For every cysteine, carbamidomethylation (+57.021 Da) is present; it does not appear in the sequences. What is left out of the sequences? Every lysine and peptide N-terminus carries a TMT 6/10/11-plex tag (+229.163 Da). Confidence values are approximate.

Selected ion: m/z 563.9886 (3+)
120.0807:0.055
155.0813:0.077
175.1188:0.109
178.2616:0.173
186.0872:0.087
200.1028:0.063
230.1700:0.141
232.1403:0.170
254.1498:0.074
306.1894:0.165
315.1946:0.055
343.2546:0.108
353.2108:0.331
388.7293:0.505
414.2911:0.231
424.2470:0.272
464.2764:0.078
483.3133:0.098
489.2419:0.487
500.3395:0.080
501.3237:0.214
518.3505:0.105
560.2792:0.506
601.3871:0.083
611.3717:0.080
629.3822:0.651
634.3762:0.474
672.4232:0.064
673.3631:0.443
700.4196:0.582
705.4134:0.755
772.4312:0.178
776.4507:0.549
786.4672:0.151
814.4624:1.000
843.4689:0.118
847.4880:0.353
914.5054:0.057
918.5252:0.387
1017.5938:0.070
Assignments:
175.1188 → y1 +R
232.1403 → y2 +G
489.2419 → y5 +GAE
560.2792 → y6 +A
673.3631 → y7 +L
772.4312 → y8 +V
843.4689 → y9 +A
914.5054 → y10 +A
634.3762 → b4
705.4134 → b5 +A
776.4507 → b6 +A
847.4880 → b7 +A
918.5252 → b8 +A
1017.5938 → b9 +V
200.1028 → int. AGA
230.1700 → cleaved tag
Proposed peptide: GLYAAAAAVLAGAEGR - near certain
Error: +1.6 ppm
Backbone bonds with an ion: 10 of 15
Source protein: 28S rRNA (cytosine-C(5))-methyltransferase (Nsun5, A0A8C2LKC7)
Protein positions: 2-17
Order not fixed by the main ion series: G1-A4, G12-E14

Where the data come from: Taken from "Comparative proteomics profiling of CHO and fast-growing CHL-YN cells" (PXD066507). The sample comes from Cricetulus griseus. Recorded for this sample: tmt channels: CHO-K1-IgG cells, CHL-YN-IgG cells, lung tissue (triplicates); fraction: 24. The protein sample was treated with trypsin for digestion. Mass spectrometer: Orbitrap Fusion Lumos. Fragmentation method: HCD.